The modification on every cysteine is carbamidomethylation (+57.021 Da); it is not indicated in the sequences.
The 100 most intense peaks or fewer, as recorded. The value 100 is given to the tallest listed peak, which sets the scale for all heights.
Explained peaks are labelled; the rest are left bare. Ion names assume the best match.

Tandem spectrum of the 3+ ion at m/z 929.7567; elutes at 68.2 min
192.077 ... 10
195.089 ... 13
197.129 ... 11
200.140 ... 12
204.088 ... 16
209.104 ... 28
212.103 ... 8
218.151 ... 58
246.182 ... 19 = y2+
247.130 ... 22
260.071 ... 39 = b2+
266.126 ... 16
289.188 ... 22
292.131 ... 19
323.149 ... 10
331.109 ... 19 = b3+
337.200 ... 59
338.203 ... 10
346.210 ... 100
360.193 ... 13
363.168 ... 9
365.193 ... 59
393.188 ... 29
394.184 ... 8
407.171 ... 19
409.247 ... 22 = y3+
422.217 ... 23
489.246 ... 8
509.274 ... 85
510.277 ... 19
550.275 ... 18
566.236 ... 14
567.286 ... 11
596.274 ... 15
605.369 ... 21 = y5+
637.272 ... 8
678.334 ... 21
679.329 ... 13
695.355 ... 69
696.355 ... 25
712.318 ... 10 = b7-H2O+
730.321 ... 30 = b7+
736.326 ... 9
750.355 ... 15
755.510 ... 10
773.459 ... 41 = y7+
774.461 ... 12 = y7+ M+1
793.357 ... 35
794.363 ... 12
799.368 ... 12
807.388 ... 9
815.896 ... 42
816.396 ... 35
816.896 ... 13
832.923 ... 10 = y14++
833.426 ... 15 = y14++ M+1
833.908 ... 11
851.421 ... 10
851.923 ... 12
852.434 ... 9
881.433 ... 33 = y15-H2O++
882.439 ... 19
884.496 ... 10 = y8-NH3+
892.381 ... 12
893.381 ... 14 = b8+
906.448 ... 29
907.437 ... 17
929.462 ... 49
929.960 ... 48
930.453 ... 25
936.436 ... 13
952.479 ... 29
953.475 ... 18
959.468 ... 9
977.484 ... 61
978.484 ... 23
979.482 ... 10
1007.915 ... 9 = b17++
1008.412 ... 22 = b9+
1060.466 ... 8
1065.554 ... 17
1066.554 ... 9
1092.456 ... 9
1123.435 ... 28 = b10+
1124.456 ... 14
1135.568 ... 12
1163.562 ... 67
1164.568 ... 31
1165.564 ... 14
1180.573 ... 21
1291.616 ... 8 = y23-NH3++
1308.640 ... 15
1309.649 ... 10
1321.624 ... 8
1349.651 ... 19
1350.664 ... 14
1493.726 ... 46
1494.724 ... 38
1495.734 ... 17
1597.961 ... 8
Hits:
- [+27.9949]-CAAGDKVYDDPNWNDHQPAPVYVK	moderate, 80%
- other	very weak, 20%

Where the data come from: Species listed for the study: Candidatus Kuenenia stuttgartensis and Candidatus Brocadia sapporoensis. Conditions of this sample: material: enrichment culture biomass. The digesting enzyme was trypsin. Instrument and fragmentation method: Q Exactive, HCD.